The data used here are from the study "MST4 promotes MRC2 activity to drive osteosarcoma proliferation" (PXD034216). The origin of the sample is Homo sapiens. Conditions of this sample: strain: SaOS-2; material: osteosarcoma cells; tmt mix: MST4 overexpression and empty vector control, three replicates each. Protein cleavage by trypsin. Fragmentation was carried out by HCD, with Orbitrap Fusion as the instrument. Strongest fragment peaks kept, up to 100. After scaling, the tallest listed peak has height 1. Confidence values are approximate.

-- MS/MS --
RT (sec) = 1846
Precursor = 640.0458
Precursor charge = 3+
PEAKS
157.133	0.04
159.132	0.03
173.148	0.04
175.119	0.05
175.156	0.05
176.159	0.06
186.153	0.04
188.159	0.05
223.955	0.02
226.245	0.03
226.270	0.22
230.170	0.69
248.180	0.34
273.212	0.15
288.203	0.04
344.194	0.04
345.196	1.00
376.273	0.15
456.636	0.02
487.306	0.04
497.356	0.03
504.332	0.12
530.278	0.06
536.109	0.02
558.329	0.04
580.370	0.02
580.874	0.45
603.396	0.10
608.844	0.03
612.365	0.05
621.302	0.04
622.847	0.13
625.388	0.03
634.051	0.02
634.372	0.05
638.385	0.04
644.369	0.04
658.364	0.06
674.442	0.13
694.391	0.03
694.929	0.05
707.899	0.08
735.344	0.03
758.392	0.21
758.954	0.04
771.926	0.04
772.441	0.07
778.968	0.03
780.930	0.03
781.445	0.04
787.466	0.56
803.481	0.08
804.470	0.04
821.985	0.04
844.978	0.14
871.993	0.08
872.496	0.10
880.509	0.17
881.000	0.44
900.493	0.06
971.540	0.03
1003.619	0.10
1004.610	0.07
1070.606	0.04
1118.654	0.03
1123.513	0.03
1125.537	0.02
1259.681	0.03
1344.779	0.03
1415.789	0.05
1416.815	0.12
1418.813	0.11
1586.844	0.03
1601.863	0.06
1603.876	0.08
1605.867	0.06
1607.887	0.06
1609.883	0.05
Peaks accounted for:
y1: 376.273
y2: 504.332
y3: 603.396
y4: 674.442
y5: 803.481
y6++: 580.874
y7++: 638.385
y8++: 694.929
y9++: 758.954
y10++: 787.466
b1: 345.196
b3: 530.278
b5: 758.392
b6++: 558.329
b7++: 622.847
b8++: 658.364
b9++: 707.899
b10++: 771.926
y2-NH3: 487.306
precursor-NH3+++: 634.372
whole tag: 230.170
Candidate sequences:
- (+229.16)-N(+0.98)GQIDK(+229.16)EAVQK(+229.16), probability 99%
Modified residues: a TMT 6/10/11-plex tag on the N-terminus, deamidation on N1, a TMT 6/10/11-plex tag on K6 and a TMT 6/10/11-plex tag on K11; Monoisotopic mass: 1917.1140 Da; Error: +0.8 ppm; Explained intensity: 52%; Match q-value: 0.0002; Neutral mass: 1917.116 Da; Stretches of unproven order: none